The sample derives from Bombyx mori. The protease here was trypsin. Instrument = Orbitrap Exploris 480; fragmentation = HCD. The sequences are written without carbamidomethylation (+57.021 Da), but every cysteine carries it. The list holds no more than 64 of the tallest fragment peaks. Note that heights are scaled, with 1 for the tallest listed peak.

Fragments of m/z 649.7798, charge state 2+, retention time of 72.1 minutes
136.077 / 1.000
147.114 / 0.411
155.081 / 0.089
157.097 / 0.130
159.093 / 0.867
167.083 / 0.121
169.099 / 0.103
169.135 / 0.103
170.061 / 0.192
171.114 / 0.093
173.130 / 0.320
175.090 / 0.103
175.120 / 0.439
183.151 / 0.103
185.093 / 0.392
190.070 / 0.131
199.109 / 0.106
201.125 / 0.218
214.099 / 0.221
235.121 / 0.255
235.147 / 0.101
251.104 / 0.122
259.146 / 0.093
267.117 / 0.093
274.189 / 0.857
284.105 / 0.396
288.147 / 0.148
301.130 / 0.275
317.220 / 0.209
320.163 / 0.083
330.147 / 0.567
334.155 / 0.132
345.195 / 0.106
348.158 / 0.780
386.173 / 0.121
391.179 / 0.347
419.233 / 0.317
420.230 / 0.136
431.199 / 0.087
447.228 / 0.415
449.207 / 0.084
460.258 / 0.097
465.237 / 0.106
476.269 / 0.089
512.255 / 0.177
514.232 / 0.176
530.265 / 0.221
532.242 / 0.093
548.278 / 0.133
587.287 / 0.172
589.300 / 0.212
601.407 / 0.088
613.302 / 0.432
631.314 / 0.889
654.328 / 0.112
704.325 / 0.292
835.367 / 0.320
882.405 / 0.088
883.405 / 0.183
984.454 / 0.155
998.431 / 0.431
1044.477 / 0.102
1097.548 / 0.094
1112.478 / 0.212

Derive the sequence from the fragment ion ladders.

The precursor, m/z 649.7798 with charge state 2+, has neutral mass 1297.545 Da.

y ladder from the C-terminus, baseline water + proton = 19.018:
y1 175.120: +156.102 = R
y2 274.189: +99.069 = V
y(n) 460.258: +186.069 = maybe W, or A + D, or E + G; order not shown
y(n) 589.300: +129.042 = E
y(n) 704.325: +115.025 = D
y(n) 835.367: +131.042 = M
y(n) 998.431: +163.064 = Y
y(n) 1112.478: +114.047 = N
MH+ minus the last y ion: 186.07 = W

From these steps alone: WNYMDE<gap 186.069>VR.

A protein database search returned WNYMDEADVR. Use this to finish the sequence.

186.069 = AD (calculated 186.064)
Peptide mass: 1297.540 Da (calculated).

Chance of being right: 99%
Assigned peaks:
175.120: y1+
274.189: y2+
460.258: y4+
589.300: y5+
704.325: y6+
835.367: y7+
998.431: y8+
1112.478: y9+
301.130: b2+
284.105: b2-NH3+
136.077: immonium Y
159.093: immonium W